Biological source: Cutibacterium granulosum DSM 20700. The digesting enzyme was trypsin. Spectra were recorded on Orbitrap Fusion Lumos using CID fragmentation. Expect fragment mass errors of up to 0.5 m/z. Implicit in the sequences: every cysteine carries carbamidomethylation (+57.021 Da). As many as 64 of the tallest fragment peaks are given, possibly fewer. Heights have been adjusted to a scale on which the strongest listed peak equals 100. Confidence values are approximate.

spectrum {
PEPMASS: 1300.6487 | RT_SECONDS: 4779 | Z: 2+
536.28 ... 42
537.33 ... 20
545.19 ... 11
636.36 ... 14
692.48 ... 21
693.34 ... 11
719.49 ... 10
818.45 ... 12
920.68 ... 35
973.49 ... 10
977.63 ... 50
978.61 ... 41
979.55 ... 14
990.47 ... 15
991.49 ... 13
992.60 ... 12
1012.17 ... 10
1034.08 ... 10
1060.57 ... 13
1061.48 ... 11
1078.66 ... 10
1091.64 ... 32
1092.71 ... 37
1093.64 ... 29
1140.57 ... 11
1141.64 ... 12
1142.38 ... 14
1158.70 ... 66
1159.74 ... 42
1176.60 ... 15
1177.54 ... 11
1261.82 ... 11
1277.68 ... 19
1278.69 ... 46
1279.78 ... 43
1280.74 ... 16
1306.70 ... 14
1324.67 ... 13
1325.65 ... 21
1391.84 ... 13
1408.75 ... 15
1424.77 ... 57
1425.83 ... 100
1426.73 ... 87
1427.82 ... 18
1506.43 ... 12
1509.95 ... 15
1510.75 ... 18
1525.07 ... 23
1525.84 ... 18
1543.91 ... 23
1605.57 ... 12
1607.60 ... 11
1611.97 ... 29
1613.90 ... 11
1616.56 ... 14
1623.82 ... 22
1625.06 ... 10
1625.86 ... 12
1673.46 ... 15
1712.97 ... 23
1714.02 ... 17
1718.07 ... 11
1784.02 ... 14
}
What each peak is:
536.28 → y4
692.48 → y6 +GV
920.68 → y8 +PM
977.63 → y9 +G
1091.64 → y10 +N
1277.68 → y11 +W
1424.77 → y12 +F
818.45 → b8
990.47 → b10 +AT
1176.60 → b12 +SV
1509.95 → b14 +FW
1623.82 → b15 +N
973.49 → b10-NH3
1060.57 → b11-NH3
1158.70 → b12-H2O
1306.70 → b13-NH3
537.33 → y4 13C
693.34 → y6 13C
1061.48 → b11-NH3 13C
1159.74 → b12-H2O 13C
1177.54 → b12 13C
Proposed sequence: AYAAAIEQATSVFWNGPMGVFEIK, probability 90%
Calculated monoisotopic mass: 2599.2781 Da; Precursor mass error: +1.8 ppm; Intensity explained: 37%; From protein: Phosphoglycerate kinase (pgk, U1F9C7); Location: 309-332; Taxon: Cutibacterium granulosum; Neutral mass: 2599.283 Da